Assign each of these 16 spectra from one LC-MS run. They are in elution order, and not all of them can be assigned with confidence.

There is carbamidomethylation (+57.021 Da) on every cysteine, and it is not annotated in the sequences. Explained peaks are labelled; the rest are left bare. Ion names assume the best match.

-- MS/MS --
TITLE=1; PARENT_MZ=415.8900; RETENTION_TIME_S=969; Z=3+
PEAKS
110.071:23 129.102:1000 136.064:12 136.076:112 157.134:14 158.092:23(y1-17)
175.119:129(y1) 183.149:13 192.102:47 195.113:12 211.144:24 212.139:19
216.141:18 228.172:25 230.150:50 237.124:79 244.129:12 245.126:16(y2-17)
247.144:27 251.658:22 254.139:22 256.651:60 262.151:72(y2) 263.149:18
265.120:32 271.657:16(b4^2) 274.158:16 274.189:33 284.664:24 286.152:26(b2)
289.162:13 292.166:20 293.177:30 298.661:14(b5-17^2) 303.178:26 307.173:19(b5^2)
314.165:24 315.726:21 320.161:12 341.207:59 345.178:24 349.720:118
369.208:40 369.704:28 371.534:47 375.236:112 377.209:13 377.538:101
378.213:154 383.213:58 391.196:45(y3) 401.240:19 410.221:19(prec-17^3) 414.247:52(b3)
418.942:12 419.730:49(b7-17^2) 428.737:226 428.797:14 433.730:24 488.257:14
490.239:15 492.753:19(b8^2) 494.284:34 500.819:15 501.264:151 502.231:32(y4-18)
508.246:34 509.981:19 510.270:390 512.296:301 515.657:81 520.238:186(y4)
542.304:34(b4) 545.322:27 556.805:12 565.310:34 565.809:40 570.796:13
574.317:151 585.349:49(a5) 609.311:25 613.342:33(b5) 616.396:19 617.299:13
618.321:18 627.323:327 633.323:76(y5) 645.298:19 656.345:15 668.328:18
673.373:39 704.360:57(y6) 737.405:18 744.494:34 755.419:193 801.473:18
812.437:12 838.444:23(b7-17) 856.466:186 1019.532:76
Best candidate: REKQAIEESR, near certain, 99%
Another precursor seems to contribute: VKYTKDHTVR [z=3] - b2 228.172, y2 274.189, y3 375.236, y4 512.296, y5 627.323, y6 755.419, y7 856.466, y8 1019.532

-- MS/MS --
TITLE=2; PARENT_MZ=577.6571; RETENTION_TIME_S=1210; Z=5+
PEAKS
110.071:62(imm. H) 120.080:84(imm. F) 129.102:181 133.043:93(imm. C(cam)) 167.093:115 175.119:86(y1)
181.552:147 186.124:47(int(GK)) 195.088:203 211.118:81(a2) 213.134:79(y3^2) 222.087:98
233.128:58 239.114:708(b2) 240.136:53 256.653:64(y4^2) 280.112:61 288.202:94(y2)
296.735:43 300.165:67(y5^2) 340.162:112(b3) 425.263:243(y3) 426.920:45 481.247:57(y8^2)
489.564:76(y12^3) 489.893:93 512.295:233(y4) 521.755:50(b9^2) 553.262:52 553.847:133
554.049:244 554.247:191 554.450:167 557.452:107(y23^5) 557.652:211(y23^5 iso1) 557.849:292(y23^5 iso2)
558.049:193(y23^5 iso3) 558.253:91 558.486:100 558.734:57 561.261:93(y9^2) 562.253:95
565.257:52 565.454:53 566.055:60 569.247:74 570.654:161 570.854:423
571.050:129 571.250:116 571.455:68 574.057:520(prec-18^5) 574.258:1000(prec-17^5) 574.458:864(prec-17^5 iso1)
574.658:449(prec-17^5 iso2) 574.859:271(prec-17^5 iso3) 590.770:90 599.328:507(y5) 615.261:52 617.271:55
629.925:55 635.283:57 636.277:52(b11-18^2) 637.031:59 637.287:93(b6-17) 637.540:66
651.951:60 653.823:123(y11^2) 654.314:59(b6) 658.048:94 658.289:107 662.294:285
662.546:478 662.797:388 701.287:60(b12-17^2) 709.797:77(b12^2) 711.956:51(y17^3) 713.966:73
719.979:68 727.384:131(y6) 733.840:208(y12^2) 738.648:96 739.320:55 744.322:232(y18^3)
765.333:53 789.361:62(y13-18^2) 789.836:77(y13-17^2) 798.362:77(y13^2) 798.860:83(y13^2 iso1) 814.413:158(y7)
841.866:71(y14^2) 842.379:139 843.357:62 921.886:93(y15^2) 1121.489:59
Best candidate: THTGEKPYQCSECGKCFSQSSHLR, near certain, 99%

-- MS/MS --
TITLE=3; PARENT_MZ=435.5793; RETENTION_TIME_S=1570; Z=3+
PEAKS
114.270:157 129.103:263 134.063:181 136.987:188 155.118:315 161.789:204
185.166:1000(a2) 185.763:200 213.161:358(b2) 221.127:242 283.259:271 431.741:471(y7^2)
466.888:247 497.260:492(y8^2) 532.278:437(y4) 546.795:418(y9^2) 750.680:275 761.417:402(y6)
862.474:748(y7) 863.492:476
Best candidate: VIVMTTKEVER, near certain, 99%

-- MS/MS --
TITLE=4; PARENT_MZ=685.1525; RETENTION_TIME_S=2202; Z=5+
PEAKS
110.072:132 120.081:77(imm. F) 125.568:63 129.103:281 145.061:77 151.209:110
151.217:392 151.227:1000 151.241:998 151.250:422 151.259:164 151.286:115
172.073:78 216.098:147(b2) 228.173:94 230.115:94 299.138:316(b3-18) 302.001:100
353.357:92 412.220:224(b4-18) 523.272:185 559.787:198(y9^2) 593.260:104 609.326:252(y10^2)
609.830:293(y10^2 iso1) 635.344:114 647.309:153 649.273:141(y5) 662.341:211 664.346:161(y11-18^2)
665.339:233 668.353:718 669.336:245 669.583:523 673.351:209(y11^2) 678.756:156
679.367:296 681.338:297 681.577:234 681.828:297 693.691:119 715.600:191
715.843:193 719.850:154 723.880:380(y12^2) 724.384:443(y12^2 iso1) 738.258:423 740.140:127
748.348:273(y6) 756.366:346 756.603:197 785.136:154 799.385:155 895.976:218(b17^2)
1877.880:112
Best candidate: NTTIPTKKSQVFSTAADGQTQVEIKVCQGER, very likely, 90%

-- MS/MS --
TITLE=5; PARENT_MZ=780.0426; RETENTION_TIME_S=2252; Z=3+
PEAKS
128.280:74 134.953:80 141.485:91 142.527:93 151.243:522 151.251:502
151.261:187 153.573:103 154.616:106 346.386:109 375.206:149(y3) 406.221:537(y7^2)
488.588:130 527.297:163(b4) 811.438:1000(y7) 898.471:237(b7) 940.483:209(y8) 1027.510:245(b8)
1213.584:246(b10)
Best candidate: RQELLEEEGEGQEPPLEAER, very likely, 90%

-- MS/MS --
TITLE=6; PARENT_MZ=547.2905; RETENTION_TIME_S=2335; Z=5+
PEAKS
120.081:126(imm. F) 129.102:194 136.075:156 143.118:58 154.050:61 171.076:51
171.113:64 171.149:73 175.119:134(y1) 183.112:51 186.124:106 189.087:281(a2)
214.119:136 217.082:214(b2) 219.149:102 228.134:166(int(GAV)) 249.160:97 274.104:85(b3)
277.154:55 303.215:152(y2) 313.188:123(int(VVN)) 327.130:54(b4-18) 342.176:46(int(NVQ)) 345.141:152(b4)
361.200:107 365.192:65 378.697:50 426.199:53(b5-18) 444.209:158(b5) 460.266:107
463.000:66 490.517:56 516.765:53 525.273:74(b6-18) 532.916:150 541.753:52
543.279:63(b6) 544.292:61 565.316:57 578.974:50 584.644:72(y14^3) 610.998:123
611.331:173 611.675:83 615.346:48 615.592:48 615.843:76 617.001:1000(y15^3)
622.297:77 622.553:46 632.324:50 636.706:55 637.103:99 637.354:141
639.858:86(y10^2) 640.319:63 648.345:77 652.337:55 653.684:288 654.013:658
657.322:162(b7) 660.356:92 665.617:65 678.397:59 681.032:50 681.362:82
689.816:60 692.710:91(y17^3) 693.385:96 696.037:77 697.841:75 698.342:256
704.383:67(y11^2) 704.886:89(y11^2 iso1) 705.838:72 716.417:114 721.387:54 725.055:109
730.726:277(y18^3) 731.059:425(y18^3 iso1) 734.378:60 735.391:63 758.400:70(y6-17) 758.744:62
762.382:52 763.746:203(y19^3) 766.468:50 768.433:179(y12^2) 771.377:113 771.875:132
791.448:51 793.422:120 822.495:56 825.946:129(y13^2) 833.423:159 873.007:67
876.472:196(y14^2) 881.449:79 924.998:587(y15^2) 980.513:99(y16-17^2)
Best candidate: SEGAVVNVQPTDKEFTVRLETEKR, near certain, 99%

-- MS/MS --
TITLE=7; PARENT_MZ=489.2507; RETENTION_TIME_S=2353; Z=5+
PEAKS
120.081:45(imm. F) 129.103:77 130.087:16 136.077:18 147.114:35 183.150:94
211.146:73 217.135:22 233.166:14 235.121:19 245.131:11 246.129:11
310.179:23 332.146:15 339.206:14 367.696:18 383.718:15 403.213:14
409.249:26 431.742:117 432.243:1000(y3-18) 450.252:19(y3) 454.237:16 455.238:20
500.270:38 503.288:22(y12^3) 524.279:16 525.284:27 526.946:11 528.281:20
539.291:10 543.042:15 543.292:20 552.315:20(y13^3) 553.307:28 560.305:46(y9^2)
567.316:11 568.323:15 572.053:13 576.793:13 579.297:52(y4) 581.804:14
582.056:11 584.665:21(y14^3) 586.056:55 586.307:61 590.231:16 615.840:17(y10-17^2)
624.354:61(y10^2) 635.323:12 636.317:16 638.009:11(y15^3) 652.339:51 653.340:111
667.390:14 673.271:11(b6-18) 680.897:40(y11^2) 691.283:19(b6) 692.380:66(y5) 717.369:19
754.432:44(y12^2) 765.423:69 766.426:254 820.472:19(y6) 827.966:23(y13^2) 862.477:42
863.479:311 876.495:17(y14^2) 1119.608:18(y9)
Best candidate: TGDKECPFFIKGNQKLEQFR, near certain, 99%

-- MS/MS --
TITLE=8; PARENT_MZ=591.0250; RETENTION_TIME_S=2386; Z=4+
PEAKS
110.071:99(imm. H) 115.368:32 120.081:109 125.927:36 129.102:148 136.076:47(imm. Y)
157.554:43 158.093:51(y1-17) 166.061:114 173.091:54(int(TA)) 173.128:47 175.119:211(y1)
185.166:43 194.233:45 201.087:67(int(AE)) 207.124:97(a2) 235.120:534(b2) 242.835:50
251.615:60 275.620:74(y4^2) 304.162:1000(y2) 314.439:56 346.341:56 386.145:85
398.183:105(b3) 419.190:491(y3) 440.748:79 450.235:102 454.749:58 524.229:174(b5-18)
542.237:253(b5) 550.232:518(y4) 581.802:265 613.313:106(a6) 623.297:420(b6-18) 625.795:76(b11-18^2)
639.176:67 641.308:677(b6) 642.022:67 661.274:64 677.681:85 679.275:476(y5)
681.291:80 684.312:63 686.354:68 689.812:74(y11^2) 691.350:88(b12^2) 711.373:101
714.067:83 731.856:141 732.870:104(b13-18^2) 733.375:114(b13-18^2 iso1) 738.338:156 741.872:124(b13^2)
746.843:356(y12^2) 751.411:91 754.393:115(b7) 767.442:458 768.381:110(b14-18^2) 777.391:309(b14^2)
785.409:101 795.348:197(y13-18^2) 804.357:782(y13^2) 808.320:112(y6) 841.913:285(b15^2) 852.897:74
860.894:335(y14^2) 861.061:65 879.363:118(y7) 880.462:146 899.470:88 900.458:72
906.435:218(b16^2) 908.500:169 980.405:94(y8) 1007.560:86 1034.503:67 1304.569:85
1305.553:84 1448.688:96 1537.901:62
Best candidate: PHYGSVLDNERLTAEEMDER, very likely, 90%

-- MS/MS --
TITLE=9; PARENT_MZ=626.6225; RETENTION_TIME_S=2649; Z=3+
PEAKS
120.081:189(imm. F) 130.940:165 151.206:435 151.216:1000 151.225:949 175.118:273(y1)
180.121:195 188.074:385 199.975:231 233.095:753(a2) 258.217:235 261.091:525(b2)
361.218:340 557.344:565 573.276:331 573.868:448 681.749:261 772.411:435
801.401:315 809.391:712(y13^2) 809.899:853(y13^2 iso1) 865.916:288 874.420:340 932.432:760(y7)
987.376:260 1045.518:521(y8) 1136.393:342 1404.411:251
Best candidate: MESENNKLCSLYSFR, very likely, 90%

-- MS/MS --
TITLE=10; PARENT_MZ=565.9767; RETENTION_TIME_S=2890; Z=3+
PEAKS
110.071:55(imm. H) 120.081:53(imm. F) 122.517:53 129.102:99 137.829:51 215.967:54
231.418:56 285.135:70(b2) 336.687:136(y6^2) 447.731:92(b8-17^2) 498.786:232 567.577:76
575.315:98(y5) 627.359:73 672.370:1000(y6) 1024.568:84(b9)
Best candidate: HFGLKDVNIPTLEGR, toss-up, 60% / anything else, toss-up, 40%

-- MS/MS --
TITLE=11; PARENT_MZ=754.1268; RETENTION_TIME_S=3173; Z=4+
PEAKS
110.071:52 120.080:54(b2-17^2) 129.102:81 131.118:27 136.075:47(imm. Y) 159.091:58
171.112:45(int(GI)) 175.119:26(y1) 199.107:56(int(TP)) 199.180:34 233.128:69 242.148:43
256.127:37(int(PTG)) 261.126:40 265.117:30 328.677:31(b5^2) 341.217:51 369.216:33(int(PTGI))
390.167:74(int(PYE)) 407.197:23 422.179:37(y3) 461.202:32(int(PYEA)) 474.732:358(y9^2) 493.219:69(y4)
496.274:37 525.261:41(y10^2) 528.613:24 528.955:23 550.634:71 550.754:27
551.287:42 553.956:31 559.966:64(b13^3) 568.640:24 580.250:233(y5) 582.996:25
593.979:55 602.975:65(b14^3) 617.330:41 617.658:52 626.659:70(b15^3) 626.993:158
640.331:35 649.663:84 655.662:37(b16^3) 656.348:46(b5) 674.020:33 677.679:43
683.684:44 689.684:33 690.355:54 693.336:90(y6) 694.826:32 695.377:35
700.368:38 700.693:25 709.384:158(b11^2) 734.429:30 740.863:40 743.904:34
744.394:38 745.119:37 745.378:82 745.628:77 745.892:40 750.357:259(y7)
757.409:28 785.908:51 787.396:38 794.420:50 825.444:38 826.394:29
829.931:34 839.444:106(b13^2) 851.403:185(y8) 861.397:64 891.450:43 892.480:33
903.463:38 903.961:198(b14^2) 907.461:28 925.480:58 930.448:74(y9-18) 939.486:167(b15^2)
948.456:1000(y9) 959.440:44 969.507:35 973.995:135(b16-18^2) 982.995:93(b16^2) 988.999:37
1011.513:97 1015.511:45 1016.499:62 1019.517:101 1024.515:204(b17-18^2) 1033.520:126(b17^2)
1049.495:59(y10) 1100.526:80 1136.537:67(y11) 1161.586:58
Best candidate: RVERDILKEMFPYEASTPTGISASCR, near certain, 99%

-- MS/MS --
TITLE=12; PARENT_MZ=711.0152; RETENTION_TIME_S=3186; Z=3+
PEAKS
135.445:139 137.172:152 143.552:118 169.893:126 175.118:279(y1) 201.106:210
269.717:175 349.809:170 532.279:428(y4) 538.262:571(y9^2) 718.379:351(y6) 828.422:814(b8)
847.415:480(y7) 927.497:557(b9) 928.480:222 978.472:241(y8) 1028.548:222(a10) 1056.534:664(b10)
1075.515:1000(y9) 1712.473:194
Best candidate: LRAVDTDGVEPMESVLEDR, very likely, 90%

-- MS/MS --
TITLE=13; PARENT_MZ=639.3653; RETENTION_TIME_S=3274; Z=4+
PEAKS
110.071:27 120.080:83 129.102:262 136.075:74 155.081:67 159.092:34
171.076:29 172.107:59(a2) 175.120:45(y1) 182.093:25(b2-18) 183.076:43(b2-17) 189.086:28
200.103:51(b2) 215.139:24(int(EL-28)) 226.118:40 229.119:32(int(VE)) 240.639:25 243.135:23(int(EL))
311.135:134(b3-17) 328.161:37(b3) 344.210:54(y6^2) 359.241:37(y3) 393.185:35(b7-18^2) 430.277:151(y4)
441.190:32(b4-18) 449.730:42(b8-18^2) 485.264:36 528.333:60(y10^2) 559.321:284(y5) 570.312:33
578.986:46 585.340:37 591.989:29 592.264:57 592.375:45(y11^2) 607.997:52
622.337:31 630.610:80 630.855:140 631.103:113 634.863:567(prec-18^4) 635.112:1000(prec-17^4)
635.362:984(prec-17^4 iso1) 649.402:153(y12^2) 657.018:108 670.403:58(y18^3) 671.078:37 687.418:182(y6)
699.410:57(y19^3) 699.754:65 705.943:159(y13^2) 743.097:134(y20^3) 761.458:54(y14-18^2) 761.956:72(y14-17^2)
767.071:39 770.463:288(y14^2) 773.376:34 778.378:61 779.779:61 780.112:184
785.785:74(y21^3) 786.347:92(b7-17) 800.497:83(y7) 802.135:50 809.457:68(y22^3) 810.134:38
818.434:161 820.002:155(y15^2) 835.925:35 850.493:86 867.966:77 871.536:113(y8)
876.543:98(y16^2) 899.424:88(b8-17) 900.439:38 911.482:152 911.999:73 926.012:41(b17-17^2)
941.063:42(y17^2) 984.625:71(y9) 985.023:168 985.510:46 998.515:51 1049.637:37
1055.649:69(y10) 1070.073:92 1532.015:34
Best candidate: QAQMSKELVELNKALALKEALAR, near certain, 99%

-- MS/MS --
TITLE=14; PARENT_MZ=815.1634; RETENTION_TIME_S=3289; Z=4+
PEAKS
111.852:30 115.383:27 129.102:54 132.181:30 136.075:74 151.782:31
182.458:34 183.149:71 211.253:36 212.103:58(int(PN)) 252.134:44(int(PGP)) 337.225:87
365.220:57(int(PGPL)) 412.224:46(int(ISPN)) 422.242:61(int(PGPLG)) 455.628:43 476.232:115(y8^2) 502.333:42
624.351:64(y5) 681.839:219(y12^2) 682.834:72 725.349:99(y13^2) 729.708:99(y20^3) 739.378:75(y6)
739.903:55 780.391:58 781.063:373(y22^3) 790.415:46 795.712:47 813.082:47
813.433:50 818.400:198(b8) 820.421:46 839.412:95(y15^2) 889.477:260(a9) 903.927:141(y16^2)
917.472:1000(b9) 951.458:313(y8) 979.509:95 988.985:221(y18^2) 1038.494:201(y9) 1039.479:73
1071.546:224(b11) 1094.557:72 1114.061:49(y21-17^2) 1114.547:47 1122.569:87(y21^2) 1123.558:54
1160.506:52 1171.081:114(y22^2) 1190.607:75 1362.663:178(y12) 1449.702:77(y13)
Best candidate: TTGTRETAVPGPLGIEDISPNLSPDDKSFSR, very likely, 90%

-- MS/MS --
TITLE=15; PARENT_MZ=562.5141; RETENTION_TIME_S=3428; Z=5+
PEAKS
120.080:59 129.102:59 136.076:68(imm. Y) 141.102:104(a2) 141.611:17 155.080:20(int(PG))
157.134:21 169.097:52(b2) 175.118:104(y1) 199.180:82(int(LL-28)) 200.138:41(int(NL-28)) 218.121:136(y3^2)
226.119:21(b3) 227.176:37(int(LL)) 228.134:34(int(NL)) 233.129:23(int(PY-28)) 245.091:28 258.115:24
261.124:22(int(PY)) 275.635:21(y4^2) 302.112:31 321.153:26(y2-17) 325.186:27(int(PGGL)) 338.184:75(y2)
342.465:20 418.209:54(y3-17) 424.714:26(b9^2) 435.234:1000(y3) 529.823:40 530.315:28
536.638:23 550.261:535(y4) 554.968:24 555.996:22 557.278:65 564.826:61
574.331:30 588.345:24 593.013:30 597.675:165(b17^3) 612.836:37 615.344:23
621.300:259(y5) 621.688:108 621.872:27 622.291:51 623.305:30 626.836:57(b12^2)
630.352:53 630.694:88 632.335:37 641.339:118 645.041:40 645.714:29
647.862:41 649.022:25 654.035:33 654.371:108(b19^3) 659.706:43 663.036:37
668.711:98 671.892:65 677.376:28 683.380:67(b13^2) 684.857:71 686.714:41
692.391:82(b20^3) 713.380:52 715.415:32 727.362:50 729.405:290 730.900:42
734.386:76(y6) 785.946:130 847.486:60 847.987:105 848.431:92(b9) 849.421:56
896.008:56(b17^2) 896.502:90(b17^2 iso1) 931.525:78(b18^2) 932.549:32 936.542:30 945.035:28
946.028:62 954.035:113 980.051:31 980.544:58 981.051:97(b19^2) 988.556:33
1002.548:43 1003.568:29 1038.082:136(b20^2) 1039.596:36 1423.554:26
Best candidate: APGGLSLHDYKLLKPSLAVNLADPYR, near certain, 99%

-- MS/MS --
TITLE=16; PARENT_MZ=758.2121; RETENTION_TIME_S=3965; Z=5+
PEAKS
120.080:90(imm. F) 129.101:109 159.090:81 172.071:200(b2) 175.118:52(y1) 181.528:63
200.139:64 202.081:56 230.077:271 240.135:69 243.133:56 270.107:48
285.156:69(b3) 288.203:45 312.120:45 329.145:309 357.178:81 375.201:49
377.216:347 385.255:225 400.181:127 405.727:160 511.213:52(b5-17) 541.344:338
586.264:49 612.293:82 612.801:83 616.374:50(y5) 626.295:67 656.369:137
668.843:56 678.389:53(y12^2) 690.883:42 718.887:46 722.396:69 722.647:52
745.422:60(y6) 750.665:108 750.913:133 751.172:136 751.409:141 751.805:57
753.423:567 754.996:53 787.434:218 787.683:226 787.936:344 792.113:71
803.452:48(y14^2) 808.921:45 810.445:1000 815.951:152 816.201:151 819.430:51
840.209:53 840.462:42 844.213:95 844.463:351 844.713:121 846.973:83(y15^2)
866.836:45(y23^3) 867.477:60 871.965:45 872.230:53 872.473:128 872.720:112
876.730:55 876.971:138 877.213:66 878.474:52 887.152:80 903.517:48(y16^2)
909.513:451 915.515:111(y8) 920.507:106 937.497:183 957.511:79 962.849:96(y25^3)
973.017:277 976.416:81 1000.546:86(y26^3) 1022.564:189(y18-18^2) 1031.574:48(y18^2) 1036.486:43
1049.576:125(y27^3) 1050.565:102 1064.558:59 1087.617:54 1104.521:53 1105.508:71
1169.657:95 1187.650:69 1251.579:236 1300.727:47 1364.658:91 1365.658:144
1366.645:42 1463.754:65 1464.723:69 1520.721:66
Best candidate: GNLENLFLQCPKPTLQQISHIAQQLGLEKDVVR, very likely, 90%
Another precursor seems to contribute: NDVAWNFEKFLVGPDGVPLR [z=3] - b2 230.077, y2 288.203, b3 329.145, y3 385.255, b4 400.181, y5 541.344, b5 586.264, y6 656.369, y7 753.423, y8 810.445, y9 909.513, b8 976.416, b10 1251.579, b11 1364.658

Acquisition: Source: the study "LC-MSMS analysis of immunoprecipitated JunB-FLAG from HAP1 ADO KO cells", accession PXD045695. The sample originates from Homo sapiens. Conditions of this sample: strain: HAP1; material: cells; genotype: ADO knockout, transfected with JUNB-FLAG plasmid; health: chronic myelogenous leukemia derived cell line; treatment: non-targeting control siRNA; dose: 25 nM siRNA; medium: IMDM; extract: JUNB-FLAG immunoprecipitation (Flag-Trap), Arg-C digest. Acquired on Orbitrap Eclipse with HCD.